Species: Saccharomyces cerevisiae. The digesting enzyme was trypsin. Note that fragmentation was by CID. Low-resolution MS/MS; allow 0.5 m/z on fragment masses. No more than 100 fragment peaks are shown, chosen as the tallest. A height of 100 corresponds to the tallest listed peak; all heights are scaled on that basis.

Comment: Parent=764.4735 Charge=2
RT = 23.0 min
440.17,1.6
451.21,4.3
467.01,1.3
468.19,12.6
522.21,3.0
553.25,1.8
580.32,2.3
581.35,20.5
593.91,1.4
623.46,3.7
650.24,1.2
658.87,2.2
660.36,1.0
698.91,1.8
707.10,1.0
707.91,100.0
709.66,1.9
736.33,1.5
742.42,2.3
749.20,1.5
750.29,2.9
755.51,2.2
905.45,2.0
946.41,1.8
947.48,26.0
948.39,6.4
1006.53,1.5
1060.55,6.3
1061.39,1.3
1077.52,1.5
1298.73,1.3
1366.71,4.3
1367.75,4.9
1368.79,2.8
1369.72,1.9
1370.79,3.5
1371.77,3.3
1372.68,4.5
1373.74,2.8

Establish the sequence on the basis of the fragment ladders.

A neutral mass of 1526.932 Da follows from the precursor at m/z 764.4735 with charge 2+.

With water plus a proton (19.018) as the starting point, the y ladder from the C-terminus reads:
y1 451.21: +432.19 = K(+304.21)
y2 522.21: +71.00 = A
y3 623.46: +101.25 = T
y(n) 947.48: +324.02 = an unread stretch
End of the y ladder to MH+: 580.46 = a gap (could be E + F, or E + M(+15.99), or L/I + Y, after taking off the terminal +304.21, in either order)

b ions in order from the N-terminus, measured from a proton (1.007):
b1 468.19: +467.18 = Y with the terminal +304.21
b2 581.35: +113.16 = L/I
b(n) 905.45: +324.10 = an unread stretch
b(n) 1006.53: +101.08 = T
b(n) 1077.52: +70.99 = A
MH+ minus water minus the last b ion: 432.41 = K(+304.21)

Together the steps give [+304.2054]-YL<324.10>TAK[+304.2054], with each open stretch written as its mass. Mass does not tell L from I, so L stands for either.

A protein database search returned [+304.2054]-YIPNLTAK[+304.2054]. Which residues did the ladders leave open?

The gap of 324.10 is PNL, calculated 324.180.
The peptide's calculated mass is 1526.928 Da.

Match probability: 99%
Matched peaks:
- 440.17: a1
- 451.21: y1
- 468.19: b1
- 522.21: y2
- 553.25: a2
- 581.35: b2
- 623.46: y3
- 660.36: b3-H2O
- 755.51: prec-H2O 2+
- 905.45: b5
- 947.48: y6
- 948.39: y6 isotope
- 1006.53: b6
- 1077.52: b7